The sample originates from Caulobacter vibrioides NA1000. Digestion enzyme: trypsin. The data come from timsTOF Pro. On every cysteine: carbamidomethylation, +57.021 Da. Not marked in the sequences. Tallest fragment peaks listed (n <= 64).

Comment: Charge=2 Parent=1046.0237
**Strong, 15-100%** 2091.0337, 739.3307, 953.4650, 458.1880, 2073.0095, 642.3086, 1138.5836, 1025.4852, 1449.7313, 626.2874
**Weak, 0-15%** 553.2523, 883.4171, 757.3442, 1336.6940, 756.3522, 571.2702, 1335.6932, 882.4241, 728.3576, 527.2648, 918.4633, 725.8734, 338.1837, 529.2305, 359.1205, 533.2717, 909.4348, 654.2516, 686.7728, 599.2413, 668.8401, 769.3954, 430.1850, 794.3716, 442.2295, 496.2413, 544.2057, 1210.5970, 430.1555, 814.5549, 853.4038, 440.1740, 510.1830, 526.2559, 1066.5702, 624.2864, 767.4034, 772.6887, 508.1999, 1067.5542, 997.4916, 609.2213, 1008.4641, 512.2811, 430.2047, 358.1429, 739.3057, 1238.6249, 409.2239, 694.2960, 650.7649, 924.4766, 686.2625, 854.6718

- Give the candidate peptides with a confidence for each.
  EDNVLANPTALADGTLSAYR (0.99)

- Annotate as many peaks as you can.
  precursor = 2091.0337, b7-NH3 = 739.3307, y9 = 953.4650, b4 = 458.1880, b6 = 642.3086, b11 = 1138.5836, b10 = 1025.4852, y14 = 1449.7313, b5-H2O = 553.2523, y13 isotope = 1336.6940, b7 = 756.3522, b5 = 571.2702, y13 = 1335.6932, y8 = 882.4241, a7 = 728.3576, y2 = 338.1837, b3 = 359.1205, DNVL internal = 442.2295, b8 = 853.4038, b4-H2O = 440.1740, y10 = 1066.5702, b6-H2O = 624.2864, y7 = 767.4034, a10 = 997.4916, b10-NH3 = 1008.4641, y12 = 1238.6249, y3 = 409.2239